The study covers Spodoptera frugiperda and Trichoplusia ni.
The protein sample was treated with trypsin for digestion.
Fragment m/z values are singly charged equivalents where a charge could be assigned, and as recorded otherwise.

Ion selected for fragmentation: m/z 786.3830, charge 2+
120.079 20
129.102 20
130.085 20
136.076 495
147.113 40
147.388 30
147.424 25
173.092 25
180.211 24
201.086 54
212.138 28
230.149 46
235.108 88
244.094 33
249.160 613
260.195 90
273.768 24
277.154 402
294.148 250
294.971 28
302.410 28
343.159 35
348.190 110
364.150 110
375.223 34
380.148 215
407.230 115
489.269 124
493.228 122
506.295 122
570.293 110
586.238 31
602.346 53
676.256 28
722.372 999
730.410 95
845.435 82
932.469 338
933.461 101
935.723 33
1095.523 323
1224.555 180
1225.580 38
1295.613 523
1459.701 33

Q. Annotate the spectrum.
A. y(1)-H2O (129.102), y(1)-NH3 (130.085), immonium Y (136.076), y(1) (147.113), int AE-CO (173.092), int AE (201.086), int YA (235.108), int DQ (244.094), a(2) (249.160), y(2) (260.195), b(2) (277.154), int LND (343.159), b(3) (348.190), int YAE (364.150), y(3) (375.223), int EYS (380.148), y(4) (489.269), y(5) (602.346), y(6) (730.410), y(7) (845.435), y(8) (932.469), y(9) (1095.523), y(10) (1224.555), y(11) (1295.613)

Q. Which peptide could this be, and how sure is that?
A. LYAEYSDQLNDIK
Conf.: 99%